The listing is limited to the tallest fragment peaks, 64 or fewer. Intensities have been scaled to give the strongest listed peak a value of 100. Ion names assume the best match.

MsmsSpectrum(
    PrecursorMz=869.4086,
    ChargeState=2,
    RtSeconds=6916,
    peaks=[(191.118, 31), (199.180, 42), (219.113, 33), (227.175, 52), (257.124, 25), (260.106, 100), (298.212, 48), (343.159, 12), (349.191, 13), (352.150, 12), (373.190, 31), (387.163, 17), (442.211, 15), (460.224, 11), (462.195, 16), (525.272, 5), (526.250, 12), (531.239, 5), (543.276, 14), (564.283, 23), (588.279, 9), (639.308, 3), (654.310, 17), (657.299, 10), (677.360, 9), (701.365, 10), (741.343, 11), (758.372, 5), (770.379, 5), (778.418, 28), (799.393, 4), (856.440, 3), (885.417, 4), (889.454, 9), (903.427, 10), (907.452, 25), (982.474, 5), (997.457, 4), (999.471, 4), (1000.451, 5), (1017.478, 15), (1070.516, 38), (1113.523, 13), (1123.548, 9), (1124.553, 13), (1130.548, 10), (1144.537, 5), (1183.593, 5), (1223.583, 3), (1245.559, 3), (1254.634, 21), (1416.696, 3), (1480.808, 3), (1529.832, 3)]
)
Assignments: 352.150 -> y3 +FAD, 260.106 -> b2 +MQ, 373.190 -> b3 +L, 460.224 -> b4 +S, 588.279 -> b5 +Q, 903.427 -> b8 +SLD, 1130.548 -> b10 +NL, 462.195 -> y4-H2O, 442.211 -> b4-H2O, 657.299 -> b6-H2O, 770.379 -> b7-H2O, 885.417 -> b8-H2O, 1113.523 -> b10-NH3, 343.159 -> int(LDN)
Peptide: MQLSQSLDNLQQFAD, 0.99
PTMs: none
Formula: C73H116N20O27S
Monoisotopic mass: 1736.8039 Da
Share of listed intensity explained: 31%
Bond coverage: 7 of 14
Cleavage: one end was not made by the enzyme
Order not shown by the fragments: M1-Q2, S6-D8, N9-L10, F13-D15

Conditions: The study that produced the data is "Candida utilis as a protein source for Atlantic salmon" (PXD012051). The sample originates from Salmo salar. Experimental condition: material: blood plasma. Digestion was done with trypsin. Mass spectrometer: Q Exactive.